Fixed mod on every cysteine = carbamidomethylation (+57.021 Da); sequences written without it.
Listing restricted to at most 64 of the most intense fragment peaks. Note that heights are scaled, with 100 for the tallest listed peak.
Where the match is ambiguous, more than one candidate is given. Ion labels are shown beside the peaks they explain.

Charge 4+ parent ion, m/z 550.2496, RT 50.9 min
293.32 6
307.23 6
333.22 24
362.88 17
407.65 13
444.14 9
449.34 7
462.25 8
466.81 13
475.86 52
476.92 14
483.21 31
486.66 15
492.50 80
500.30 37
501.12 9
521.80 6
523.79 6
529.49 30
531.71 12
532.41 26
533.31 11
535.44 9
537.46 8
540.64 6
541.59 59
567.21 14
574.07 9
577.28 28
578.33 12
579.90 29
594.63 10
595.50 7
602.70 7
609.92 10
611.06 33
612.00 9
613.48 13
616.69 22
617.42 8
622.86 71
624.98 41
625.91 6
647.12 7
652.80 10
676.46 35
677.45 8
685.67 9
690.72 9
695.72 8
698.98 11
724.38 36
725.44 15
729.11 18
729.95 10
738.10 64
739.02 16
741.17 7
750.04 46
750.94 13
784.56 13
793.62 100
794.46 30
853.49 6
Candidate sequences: unidentified

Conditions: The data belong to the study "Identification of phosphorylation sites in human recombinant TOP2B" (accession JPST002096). The sample derives from Homo sapiens. Sample conditions: strain: HEK293 (protein source); material: recombinant deubiquitinated TOP2B protein, gel band; treatment: ERK2 kinase; method: nano C18 LC-MS/MS, LTQ-Orbitrap Velos Pro, CID top-10. The peptides result from digestion with trypsin. Fragmentation = CID. Fragment tolerance: 0.5 m/z.